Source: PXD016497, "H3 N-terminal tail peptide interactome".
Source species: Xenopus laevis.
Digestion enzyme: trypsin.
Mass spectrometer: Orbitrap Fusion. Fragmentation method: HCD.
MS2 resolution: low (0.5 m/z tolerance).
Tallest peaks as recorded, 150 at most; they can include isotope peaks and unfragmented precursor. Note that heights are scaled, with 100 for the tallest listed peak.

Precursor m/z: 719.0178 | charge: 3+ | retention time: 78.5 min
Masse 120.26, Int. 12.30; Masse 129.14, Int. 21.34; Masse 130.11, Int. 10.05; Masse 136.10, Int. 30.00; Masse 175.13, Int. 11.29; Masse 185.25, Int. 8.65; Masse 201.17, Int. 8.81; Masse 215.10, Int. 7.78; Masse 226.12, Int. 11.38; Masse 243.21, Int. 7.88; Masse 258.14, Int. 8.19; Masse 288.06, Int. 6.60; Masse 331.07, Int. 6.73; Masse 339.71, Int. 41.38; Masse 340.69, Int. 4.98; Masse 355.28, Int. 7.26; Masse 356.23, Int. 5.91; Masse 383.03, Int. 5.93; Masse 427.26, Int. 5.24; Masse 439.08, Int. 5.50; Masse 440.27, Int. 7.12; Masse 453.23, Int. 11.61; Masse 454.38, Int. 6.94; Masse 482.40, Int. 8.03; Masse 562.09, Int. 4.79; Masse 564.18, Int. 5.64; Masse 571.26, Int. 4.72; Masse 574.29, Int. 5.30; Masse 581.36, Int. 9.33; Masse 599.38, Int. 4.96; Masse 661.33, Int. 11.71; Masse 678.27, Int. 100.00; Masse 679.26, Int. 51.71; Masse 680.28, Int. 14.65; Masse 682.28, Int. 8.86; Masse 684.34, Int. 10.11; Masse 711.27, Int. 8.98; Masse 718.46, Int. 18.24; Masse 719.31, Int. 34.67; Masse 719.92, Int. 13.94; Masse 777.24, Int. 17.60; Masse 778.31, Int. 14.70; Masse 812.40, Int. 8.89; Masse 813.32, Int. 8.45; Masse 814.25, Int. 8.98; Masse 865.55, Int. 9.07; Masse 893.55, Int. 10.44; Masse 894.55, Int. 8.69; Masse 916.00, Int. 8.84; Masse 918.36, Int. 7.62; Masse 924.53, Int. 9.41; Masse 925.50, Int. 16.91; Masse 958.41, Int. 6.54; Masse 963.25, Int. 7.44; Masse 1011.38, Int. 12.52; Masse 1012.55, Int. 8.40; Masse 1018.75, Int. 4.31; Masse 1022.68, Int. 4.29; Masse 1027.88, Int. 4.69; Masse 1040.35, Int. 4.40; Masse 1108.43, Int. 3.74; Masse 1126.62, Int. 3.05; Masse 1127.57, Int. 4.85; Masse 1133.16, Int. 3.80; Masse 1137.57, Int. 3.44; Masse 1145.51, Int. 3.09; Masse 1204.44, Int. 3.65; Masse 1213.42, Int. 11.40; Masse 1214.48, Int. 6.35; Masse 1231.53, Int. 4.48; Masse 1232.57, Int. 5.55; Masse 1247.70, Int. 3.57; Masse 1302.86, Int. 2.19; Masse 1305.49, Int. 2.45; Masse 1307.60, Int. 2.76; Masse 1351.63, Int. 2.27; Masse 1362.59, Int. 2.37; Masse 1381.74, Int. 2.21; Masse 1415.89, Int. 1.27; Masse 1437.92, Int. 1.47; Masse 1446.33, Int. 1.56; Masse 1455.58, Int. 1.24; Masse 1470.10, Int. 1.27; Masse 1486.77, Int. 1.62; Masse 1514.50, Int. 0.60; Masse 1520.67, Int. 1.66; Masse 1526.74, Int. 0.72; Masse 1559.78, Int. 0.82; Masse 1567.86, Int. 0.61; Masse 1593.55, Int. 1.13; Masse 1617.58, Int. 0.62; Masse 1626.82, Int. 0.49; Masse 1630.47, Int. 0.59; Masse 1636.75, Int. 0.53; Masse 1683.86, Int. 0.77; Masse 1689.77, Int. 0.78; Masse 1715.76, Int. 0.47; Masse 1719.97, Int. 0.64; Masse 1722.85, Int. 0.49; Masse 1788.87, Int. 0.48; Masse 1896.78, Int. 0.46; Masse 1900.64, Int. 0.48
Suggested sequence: EKEIEAIESDSFVPQMFR
ID confidence: 99%
Chemical formula: C95H147N23O32S
Theoretical neutral mass: 2154.0303 Da
Mass error: +0.6 ppm
Explained intensity: 44%
Bond coverage: 11 of 17
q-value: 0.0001
Measured neutral mass: 2154.032 Da
Residues whose order the peaks leave open: E1-K2, E3-E5, I7-E8, S9-D10, M16-F17
Matched peaks: 120.26: imm(F), 175.13: y1, 185.25: b3-H2O 2+, 258.14: b2, 339.71: y5 2+, 453.23: y3, 482.40: b4-H2O, 581.36: y4, 661.33: y5-NH3, 678.27: y5, 679.26: y5 M+1, 682.28: b6-H2O, 777.24: y6, 924.53: y7, 925.50: b8-NH3, 1011.38: y8, 1012.55: y8 M+1, 1108.43: y9-H2O, 1127.57: b10-NH3, 1213.42: y10, 1231.53: b11, 1455.58: y12, 1526.74: y13